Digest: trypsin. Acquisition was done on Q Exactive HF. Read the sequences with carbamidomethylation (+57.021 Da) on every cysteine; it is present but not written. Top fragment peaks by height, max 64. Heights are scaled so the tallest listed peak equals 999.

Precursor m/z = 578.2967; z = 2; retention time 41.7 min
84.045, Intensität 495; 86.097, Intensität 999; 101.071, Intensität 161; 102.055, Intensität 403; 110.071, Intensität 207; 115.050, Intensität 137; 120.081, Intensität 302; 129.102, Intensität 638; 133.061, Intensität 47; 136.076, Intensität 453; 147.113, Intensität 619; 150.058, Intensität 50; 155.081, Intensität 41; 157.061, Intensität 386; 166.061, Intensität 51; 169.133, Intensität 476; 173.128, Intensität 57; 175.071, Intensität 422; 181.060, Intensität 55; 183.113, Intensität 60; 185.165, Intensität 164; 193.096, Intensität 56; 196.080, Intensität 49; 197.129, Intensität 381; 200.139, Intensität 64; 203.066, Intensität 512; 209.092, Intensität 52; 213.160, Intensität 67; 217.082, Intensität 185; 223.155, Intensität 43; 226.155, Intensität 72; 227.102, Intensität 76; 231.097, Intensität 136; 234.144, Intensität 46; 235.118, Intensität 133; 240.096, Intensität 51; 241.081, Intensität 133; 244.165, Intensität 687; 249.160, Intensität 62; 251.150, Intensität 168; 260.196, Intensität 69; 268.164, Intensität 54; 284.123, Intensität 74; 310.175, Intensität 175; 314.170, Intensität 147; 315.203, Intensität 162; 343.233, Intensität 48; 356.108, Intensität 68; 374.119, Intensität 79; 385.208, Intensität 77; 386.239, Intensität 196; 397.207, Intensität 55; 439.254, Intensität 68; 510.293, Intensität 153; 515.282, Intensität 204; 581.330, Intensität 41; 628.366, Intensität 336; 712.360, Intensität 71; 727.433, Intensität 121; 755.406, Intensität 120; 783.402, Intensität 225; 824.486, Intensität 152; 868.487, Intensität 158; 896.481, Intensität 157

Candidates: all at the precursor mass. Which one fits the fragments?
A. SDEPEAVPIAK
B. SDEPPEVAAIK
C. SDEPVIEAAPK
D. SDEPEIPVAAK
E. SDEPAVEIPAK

C fits best.

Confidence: 99%
Ions assigned: 84.045 [immonium E-H2O] | 86.097 [immonium L/I] | 102.055 [immonium E] | 129.102 [y1-H2O] | 147.113 [y1] | 175.071 [a2] | 203.066 [b2] | 226.155 [y2-H2O] | 244.165 [y2] | 314.170 [int(IEA)] | 315.203 [y3] | 385.208 [int(IEAA)] | 386.239 [y4] | 439.254 [int(EPVI)] | 510.293 [int(PVIEA)] | 515.282 [y5] | 581.330 [int(PVIEAA)] | 628.366 [y6] | 727.433 [y7] | 824.486 [y8]